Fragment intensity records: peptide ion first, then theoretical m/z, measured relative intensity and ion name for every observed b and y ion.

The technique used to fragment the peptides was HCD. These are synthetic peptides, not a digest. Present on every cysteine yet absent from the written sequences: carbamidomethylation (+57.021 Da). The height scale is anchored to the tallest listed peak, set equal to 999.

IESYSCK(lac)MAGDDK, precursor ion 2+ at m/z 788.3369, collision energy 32
mz:147.11 ab:775 "y1"
mz:243.13 ab:999 "b2"
mz:262.14 ab:597 "y2"
mz:330.17 ab:460 "b3"
mz:377.17 ab:55 "y3"
mz:434.19 ab:297 "y4"
mz:470.71 ab:137 "b7(2+)"
mz:493.23 ab:66 "b4"
mz:505.23 ab:898 "y5"
mz:571.75 ab:62 "b9(2+)"
mz:580.26 ab:116 "b5"
mz:636.27 ab:306 "y6"
mz:657.77 ab:131 "b11(2+)"
mz:836.38 ab:333 "y7"

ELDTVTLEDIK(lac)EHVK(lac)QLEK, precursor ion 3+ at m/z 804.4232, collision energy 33
mz:147.11 ab:290 "y1"
mz:243.13 ab:321 "b2"
mz:259.15 ab:26 "y4(2+)"
mz:276.16 ab:260 "y2"
mz:358.16 ab:299 "b3"
mz:389.24 ab:286 "y3"
mz:459.21 ab:490 "b4"
mz:477.27 ab:32 "y7(2+)"
mz:517.30 ab:198 "y4"
mz:558.28 ab:110 "b5"
mz:641.85 ab:175 "y9(2+)"
mz:659.32 ab:38 "b6"
mz:698.40 ab:287 "y10(2+)"
mz:717.41 ab:441 "y5"
mz:755.91 ab:334 "y11(2+)"
mz:772.41 ab:60 "b7"
mz:816.48 ab:234 "y6"
mz:820.43 ab:515 "y12(2+)"
mz:876.97 ab:404 "y13(2+)"
mz:901.45 ab:51 "b8"
mz:927.50 ab:999 "y14(2+)"
mz:953.54 ab:543 "y7"
mz:977.03 ab:250 "y15(2+)"
mz:1027.55 ab:97 "y16(2+)"
mz:1082.58 ab:497 "y8"
mz:1085.07 ab:131 "y17(2+)"
mz:1282.70 ab:543 "y9"
mz:1395.78 ab:151 "y10"
mz:1458.72 ab:34 "b12"
mz:1510.81 ab:241 "y11"
mz:1639.85 ab:208 "y12"
mz:1752.94 ab:52 "y13"

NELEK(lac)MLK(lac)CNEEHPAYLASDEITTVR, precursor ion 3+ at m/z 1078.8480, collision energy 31
mz:175.12 ab:555 "y1"
mz:244.09 ab:999 "b2"
mz:274.19 ab:38 "y2"
mz:357.18 ab:933 "b3"
mz:476.28 ab:201 "y4"
mz:486.22 ab:570 "b4"
mz:496.26 ab:39 "y9(2+)"
mz:589.37 ab:90 "y5"
mz:634.33 ab:46 "y11(2+)"
mz:686.34 ab:494 "b5"
mz:702.83 ab:223 "b10(2+)"
mz:718.41 ab:221 "y6"
mz:786.90 ab:25 "y14(2+)"
mz:817.38 ab:197 "b6"
mz:833.44 ab:30 "y7"
mz:851.43 ab:201 "y15(2+)"
mz:915.95 ab:91 "y16(2+)"
mz:920.47 ab:564 "y8"
mz:930.46 ab:235 "b7"
mz:972.97 ab:94 "y17(2+)"
mz:984.45 ab:81 "b15(2+)"
mz:991.51 ab:99 "y9"
mz:1104.59 ab:193 "y10"
mz:1153.04 ab:171 "y19(2+)"
mz:1158.04 ab:32 "b18(2+)"
mz:1259.07 ab:271 "b20(2+)"
mz:1267.65 ab:98 "y11"
mz:1275.10 ab:190 "y21(2+)"
mz:1338.69 ab:63 "y12"
mz:1380.13 ab:27 "b22(2+)"
mz:1435.74 ab:321 "y13"
mz:1496.23 ab:88 "y24(2+)"
mz:1572.80 ab:119 "y14"

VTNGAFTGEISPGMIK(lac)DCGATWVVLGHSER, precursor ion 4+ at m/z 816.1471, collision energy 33
mz:175.12 ab:625 "y1"
mz:201.12 ab:360 "b2"
mz:315.17 ab:117 "b3"
mz:349.68 ab:130 "y6(2+)"
mz:372.19 ab:96 "b4"
mz:391.19 ab:291 "y3"
mz:399.22 ab:76 "y7(2+)"
mz:443.22 ab:153 "b5"
mz:528.25 ab:317 "y4"
mz:541.79 ab:89 "y9(2+)"
mz:585.27 ab:910 "y5"
mz:592.31 ab:100 "y10(2+)"
mz:596.29 ab:230 "y15(3+)"
mz:691.34 ab:101 "b7"
mz:698.36 ab:928 "y6"
mz:797.43 ab:999 "y7"
mz:877.41 ab:293 "b9"
mz:896.49 ab:487 "y8"
mz:990.49 ab:136 "b10"
mz:1077.52 ab:100 "b11"
mz:1082.57 ab:520 "y9"
mz:1183.62 ab:335 "y10"
mz:1311.68 ab:155 "y12"

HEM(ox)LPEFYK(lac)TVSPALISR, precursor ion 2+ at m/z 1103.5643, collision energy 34
mz:175.12 ab:513 "y1"
mz:267.11 ab:447 "b2"
mz:414.14 ab:219 "b3"
mz:527.23 ab:240 "b4"
mz:656.41 ab:144 "y6"
mz:743.44 ab:142 "y7"
mz:842.51 ab:62 "y8"
mz:943.56 ab:169 "y9"
mz:1143.67 ab:225 "y10"
mz:1306.74 ab:228 "y11"
mz:1453.80 ab:97 "y12"
mz:1679.90 ab:999 "y14"
mz:1792.98 ab:120 "y15"

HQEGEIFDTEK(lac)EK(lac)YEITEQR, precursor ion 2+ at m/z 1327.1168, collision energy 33
mz:175.12 ab:370 "y1"
mz:266.12 ab:999 "b2"
mz:303.18 ab:463 "y2"
mz:395.17 ab:254 "b3"
mz:432.22 ab:191 "y3"
mz:533.27 ab:474 "y4"
mz:581.23 ab:648 "b5"
mz:646.35 ab:334 "y5"
mz:694.32 ab:518 "b6"
mz:938.46 ab:363 "y7"
mz:956.41 ab:235 "b8"
mz:1138.57 ab:493 "y8"
mz:1467.73 ab:193 "y10"
mz:1697.82 ab:434 "y12"
mz:1812.85 ab:280 "y13"
mz:1959.92 ab:253 "y14"

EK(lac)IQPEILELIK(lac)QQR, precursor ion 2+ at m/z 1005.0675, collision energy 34
mz:175.12 ab:151 "y1"
mz:330.17 ab:370 "b2"
mz:431.24 ab:73 "y3"
mz:443.25 ab:147 "b3"
mz:631.35 ab:125 "y4"
mz:744.44 ab:109 "y5"
mz:857.52 ab:77 "y6"
mz:986.56 ab:173 "y7"
mz:1099.65 ab:164 "y8"
mz:1212.73 ab:83 "y9"
mz:1341.77 ab:54 "y10"
mz:1438.83 ab:999 "y11"
mz:1566.89 ab:180 "y12"
mz:1679.97 ab:61 "y13"